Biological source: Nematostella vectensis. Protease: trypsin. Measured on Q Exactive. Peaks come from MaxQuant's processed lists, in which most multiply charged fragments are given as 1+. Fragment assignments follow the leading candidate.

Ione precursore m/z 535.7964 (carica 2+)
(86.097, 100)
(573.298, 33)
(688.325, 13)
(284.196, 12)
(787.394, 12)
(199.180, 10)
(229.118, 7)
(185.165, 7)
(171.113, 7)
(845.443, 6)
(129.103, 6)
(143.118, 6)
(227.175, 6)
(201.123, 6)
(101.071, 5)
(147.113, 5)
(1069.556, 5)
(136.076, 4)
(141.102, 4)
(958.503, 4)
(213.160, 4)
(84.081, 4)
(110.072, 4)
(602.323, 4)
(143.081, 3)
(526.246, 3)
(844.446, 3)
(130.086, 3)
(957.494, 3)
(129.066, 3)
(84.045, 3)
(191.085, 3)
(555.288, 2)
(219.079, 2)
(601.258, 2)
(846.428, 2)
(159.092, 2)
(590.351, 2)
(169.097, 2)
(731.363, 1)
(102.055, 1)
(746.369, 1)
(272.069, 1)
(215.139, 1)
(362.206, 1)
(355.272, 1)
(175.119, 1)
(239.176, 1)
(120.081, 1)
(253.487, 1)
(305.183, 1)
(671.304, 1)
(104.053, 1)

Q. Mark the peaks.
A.
y1: 147.11
y3: 305.18
y4: 362.21
y6: 573.30
y7: 688.33
y8: 787.39
y10: 957.49
b2: 171.11
b3: 284.20
y1-H2O: 129.10
y1-NH3: 130.09
y6-H2O: 555.29
y7-NH3: 671.30
a2: 143.12
int IV-CO: 185.17
int IV: 213.16
immonium K-NH3: 84.08
immonium L/I: 86.10

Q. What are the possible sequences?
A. LGIVDPNGTGK 0.99